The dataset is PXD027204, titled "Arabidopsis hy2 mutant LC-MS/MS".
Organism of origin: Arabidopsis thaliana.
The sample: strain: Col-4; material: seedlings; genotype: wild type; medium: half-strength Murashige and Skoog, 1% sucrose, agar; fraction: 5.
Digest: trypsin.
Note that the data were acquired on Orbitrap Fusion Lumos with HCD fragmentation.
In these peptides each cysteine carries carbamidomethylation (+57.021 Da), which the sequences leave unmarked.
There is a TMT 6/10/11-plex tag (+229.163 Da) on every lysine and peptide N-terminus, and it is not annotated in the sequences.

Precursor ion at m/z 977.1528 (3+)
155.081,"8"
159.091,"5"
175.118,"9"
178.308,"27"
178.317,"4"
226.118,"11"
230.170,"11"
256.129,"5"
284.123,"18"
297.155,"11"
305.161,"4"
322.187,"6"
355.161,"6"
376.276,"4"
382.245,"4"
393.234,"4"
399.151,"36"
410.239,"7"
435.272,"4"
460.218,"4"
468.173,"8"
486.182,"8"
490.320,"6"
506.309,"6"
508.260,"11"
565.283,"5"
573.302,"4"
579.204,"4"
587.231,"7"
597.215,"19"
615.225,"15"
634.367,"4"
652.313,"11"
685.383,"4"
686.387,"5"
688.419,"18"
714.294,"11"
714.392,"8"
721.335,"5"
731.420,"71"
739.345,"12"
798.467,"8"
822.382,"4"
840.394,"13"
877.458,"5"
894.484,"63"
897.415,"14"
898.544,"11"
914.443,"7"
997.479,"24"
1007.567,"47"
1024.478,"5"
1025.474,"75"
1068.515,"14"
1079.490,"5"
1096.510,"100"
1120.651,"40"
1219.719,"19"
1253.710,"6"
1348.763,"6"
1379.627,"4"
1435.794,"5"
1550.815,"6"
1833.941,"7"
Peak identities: 155.081 [PG internal]; 175.118 [y1]; 226.118 [PQ internal]; 230.170 [cleaved tag]; 284.123 [PGE internal]; 297.155 [QAP internal]; 305.161 [y2-NH3]; 322.187 [y2]; 355.161 [APGE internal]; 393.234 [b1]; 399.151 [PGED internal]; 410.239 [PQAI internal]; 435.272 [y3]; 460.218 [YPQA internal]; 486.182 [PGEDS internal]; 506.309 [y4]; 508.260 [b2]; 565.283 [b3]; 615.225 [PGEDSE internal]; 634.367 [y5]; 652.313 [b4]; 714.392 [y6-NH3]; 721.335 [b5-H2O]; 731.420 [y6]; 739.345 [b5]; 822.382 [b6-H2O]; 840.394 [b6]; 877.458 [y7-NH3]; 894.484 [y7]; 897.415 [b7]; 997.479 [a8]; 1007.567 [y8]; 1025.474 [b8]; 1068.515 [a9]; 1079.490 [b9-NH3]; 1096.510 [b9]; 1120.651 [y9]; 1219.719 [y10]; 1348.763 [y11]; 1379.627 [b12]; 1435.794 [y12]; 1550.815 [y13]; 1833.941 [y16]
Assignment: YDGSSTGQAPGEDSEVILYPQAIFR
How sure: 99%
Chemical formula: C127[13C]4H198N31[15N]O44
Calculated monoisotopic mass: 2928.4344 Da
Cleavages seen: 22 of 24
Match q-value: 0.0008
Observed mass: 2928.437 Da
Residues the ladder does not order: P10-E12